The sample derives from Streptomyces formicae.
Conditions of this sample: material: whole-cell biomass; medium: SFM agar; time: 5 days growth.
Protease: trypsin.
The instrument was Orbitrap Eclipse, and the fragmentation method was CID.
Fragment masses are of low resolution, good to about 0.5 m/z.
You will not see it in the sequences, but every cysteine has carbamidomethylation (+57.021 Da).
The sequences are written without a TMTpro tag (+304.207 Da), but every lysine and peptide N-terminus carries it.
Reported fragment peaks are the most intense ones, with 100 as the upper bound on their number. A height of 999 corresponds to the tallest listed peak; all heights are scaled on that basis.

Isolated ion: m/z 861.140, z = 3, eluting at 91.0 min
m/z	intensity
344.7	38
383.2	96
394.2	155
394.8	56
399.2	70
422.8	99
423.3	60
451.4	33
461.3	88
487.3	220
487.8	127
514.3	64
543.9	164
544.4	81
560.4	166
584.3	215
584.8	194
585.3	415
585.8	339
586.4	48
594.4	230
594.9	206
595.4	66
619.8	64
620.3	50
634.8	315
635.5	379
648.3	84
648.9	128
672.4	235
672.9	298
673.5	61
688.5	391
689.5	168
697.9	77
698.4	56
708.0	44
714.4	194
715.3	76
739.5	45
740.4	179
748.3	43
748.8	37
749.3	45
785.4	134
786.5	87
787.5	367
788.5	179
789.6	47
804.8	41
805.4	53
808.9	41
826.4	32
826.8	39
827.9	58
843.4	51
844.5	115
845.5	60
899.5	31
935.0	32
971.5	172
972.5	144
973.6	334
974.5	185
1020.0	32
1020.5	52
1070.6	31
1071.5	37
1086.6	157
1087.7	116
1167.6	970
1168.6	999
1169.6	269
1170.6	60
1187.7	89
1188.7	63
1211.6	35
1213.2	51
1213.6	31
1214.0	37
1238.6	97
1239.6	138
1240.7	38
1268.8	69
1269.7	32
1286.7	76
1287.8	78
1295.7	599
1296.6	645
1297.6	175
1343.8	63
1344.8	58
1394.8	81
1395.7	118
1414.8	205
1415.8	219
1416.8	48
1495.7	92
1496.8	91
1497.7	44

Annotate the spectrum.
| m/z | ion |
|---|---|
| 399.2 | y3 |
| 514.3 | y4 |
| 714.4 | y6 |
| 785.4 | y7 |
| 971.5 | y8 |
| 1070.6 | y9 |
| 1167.6 | y10 |
| 584.3 | y10++ |
| 1238.6 | y11 |
| 619.8 | y11++ |
| 1295.7 | y12 |
| 648.3 | y12++ |
| 1394.8 | y13 |
| 697.9 | y13++ |
| 1495.7 | y14 |
| 748.3 | y14++ |
| 461.3 | b2 |
| 560.4 | b3 |
| 688.5 | b4 |
| 787.5 | b5 |
| 394.2 | b5++ |
| 844.5 | b6 |
| 422.8 | b6++ |
| 973.6 | b7 |
| 487.3 | b7++ |
| 1086.6 | b8 |
| 543.9 | b8++ |
| 1187.7 | b9 |
| 594.4 | b9++ |
| 1286.7 | b10 |
| 1343.8 | b11 |
| 672.4 | b11++ |
| 1414.8 | b12 |
| 826.4 | b6-H2O |
| 1268.8 | b10-H2O |
| 689.5 | b4 isotope |
| 715.3 | y6 isotope |
| 786.5 | y7 isotope |
| 788.5 | b5 isotope |
| 845.5 | b6 isotope |
| 974.5 | b7 isotope |
| 1087.7 | b8 isotope |
| 1188.7 | b9 isotope |
| 1344.8 | b11 isotope |
| 1415.8 | b12 isotope |
| 1496.8 | y14 isotope |

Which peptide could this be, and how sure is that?
GVVQVGEITVGAPVWASIDSHR 0.99

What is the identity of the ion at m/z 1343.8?
You are looking at b11 at m/z 1343.8, which corresponds to the first 11 residues (GVVQVGEITVG), charge 1+.

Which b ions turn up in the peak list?
b2, b3, b4, b5, b6, b7, b8, b9, b10, b11 and b12.